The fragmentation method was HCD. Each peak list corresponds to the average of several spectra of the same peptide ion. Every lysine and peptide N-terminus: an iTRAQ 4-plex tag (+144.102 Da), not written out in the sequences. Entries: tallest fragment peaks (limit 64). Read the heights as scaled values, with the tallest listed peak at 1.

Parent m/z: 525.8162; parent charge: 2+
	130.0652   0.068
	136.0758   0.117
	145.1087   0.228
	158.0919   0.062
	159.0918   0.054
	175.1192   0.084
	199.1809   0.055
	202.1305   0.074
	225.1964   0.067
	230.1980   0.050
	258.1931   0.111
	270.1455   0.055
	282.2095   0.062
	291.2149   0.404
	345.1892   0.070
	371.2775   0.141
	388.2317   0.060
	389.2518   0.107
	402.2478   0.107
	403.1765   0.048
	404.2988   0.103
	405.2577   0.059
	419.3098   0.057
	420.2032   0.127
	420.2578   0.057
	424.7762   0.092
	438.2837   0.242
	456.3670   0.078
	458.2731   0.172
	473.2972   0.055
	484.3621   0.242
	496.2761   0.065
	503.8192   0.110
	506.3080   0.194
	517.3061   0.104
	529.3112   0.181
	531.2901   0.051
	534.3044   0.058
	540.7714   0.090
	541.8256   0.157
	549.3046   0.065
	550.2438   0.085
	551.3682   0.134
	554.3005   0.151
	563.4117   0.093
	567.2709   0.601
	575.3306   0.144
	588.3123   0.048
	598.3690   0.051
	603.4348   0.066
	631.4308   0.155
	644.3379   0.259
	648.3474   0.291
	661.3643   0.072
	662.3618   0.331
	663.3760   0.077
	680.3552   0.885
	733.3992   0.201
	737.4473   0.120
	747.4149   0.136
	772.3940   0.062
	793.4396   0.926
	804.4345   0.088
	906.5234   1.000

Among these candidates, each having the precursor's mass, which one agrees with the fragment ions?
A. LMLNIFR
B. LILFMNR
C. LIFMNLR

Option B. Tally of matched b and y ions: 4 for A, 9 for B and 6 for C.

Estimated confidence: 0.98
Fragment matches:
  175.12 y1 +R
  420.20 y3 +MN
  567.27 y4 +F
  680.36 y5 +L
  793.44 y6 +I
  258.19 b1 +L
  371.28 b2 +I
  484.36 b3 +L
  631.43 b4 +F
  158.09 y1-NH3
  403.18 y3-NH3
  550.24 y4-NH3
  230.20 a1
  456.37 a3
  603.43 a4
  517.31 prec-NH3²⁺
  145.11 intact tag